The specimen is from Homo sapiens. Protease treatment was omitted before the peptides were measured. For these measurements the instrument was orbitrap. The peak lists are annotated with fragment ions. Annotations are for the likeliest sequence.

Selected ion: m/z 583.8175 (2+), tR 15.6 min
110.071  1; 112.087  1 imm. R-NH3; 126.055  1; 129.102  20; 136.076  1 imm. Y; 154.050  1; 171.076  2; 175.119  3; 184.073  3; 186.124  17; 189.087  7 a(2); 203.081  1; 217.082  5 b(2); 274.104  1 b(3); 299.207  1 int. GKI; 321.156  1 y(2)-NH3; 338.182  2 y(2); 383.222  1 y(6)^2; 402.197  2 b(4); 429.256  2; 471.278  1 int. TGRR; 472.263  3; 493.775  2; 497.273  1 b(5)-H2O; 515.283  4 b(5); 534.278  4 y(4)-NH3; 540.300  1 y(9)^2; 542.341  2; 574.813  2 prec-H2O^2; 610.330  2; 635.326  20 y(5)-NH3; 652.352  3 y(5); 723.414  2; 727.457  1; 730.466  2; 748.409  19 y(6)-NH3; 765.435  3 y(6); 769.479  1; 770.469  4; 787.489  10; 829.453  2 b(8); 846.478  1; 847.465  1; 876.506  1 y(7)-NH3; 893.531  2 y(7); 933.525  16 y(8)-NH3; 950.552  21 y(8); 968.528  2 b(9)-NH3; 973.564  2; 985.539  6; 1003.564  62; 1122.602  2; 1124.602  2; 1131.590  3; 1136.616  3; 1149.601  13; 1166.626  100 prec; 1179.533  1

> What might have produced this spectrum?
{"SEGKITGRRY": "secure, 99%"}

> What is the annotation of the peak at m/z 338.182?
m/z 338.182 is labelled y(2), which refers to the last 2 residues (RY), charge 1+.

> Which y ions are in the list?
y2, y5, y6, y7, y8 and y9.

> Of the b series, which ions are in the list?
b2, b3, b4, b5 and b8.